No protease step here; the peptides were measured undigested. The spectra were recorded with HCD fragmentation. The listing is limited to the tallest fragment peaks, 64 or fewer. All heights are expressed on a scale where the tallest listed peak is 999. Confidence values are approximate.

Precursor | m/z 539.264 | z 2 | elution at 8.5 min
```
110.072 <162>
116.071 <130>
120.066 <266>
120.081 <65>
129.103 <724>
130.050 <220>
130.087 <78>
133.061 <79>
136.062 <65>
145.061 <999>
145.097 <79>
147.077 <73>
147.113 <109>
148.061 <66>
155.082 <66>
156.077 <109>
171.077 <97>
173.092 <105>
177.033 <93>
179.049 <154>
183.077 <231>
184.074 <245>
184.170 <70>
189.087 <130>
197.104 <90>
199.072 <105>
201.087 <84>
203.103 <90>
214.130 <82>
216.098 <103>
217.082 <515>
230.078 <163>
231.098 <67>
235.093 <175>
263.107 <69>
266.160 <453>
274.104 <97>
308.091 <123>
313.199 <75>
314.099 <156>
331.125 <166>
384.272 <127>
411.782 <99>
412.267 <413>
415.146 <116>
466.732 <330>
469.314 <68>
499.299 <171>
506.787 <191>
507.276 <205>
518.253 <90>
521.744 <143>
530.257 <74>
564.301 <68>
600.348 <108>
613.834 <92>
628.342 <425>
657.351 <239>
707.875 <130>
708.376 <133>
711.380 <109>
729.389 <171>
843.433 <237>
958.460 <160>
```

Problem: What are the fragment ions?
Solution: 120.066 = y1 +T, 235.093 = y2 +D, 214.130 = b2 +GR, 313.199 = b3 +V, 412.267 = b4 +V, 499.299 = b5 +S, 628.342 = b6 +E, 729.389 = b7 +T, 843.433 = b8 +N, 958.460 = b9 +D, 217.082 = y2-H2O, 331.125 = y3-H2O, 197.104 = b2-NH3, 711.380 = b7-H2O, 384.272 = a4, 600.348 = a6, 530.257 = parent-H2O++

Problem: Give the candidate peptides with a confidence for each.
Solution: GRVVSETNDT (confident)

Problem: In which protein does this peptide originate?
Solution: Keratin, type I cytoskeletal 18 (Krt18, P05784), residues 409 to 418.

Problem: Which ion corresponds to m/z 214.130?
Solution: m/z 214.130, ion b2, the first 2 residues (GR), charge 1+.